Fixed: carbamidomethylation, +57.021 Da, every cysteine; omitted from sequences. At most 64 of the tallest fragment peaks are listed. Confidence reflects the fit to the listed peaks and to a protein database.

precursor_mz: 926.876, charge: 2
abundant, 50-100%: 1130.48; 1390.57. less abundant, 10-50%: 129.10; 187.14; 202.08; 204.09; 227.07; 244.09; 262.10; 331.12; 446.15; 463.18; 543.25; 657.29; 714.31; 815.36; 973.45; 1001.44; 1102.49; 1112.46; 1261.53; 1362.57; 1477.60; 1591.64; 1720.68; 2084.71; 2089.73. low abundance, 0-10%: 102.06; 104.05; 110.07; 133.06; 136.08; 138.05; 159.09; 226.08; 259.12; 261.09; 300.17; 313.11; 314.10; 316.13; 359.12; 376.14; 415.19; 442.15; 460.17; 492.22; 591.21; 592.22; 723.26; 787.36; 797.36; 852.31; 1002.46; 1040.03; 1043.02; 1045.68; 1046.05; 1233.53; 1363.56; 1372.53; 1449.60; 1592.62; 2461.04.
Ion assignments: 133.06 = y1 +N, 262.10 = y2 +E, 376.14 = y3 +N, 463.18 = y4 +S, 592.22 = y5 +E, 723.26 = y6 +M, 300.17 = b2 +(+42.01)-TR, 415.19 = b3 +D, 543.25 = b4 +Q, 657.29 = b5 +N, 714.31 = b6 +G, 815.36 = b7 +T, 1001.44 = b8 +W, 1130.48 = b9 +E, 1261.53 = b10 +M, 1390.57 = b11 +E, 1477.60 = b12 +S, 1591.64 = b13 +N, 1720.68 = b14 +E, 244.09 = y2-H2O, 359.12 = y3-NH3, 446.15 = y4-NH3, 797.36 = b7-H2O, 492.22 = b8-H2O++, 787.36 = a7, 973.45 = a8, 1102.49 = a9, 1233.53 = a10, 1362.57 = a11, 1449.60 = a12, 202.08 = int(SN), 261.09 = int(EM), 313.11 = int(ESN-H2O), 316.13 = int(WE), 331.12 = int(ESN), 460.17 = int(ESNE), 102.06 = Imm-E, 104.05 = Imm-M, 159.09 = Imm-W
Leading candidate: (+42.01)-TRDQNGTWEMESNEN [99%]
PTMs: acetylation on the N-terminus
Calculated mass: 1851.7330 Da
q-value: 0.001
Protein: Retinol-binding protein 2 (RBP2, P50120)
Precursor neutral mass: 1851.737 Da
Residues whose order the peaks leave open: T1-R2

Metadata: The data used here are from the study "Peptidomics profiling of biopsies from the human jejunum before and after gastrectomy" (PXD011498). Taxon: Homo sapiens. Sample details: material: jejunum biopsy tissue; extract: peptides, guanidine HCl homogenate, acetonitrile precipitation, HLB solid phase extraction, reduced and alkylated. The peptides were measured without protease digestion. Which instrument? Q Exactive.